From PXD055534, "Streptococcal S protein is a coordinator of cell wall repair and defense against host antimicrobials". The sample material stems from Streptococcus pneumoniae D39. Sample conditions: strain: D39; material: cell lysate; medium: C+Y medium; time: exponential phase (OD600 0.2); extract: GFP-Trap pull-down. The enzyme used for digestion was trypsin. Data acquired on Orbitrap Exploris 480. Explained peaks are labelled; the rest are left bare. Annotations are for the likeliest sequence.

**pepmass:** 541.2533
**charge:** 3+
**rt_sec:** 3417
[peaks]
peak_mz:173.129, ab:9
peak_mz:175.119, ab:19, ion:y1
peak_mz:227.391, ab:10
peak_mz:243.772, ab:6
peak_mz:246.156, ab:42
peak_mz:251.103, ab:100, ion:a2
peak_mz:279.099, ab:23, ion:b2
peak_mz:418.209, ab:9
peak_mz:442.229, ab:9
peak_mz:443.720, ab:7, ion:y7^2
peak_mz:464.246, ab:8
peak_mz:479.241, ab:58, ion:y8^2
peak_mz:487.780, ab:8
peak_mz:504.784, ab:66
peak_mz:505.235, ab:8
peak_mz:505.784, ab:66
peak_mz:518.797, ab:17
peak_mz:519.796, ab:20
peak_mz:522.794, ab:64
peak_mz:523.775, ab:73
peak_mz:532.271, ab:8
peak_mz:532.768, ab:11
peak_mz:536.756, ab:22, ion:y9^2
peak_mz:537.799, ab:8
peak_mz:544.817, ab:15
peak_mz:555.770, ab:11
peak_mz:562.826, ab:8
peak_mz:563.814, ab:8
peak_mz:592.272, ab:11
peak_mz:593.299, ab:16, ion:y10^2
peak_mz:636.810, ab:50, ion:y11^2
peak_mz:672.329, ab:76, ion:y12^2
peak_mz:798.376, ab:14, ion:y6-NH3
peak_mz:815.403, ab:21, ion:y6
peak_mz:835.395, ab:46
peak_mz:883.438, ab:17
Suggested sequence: DYASIDAAPEERER (almost certain, 99%)
PTMs: none | Precursor error: +0.1 ppm | Intensity explained: 42% | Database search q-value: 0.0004 | Taxon: Streptococcus pneumoniae | Stretches of unproven order: D1-Y2, P9-E13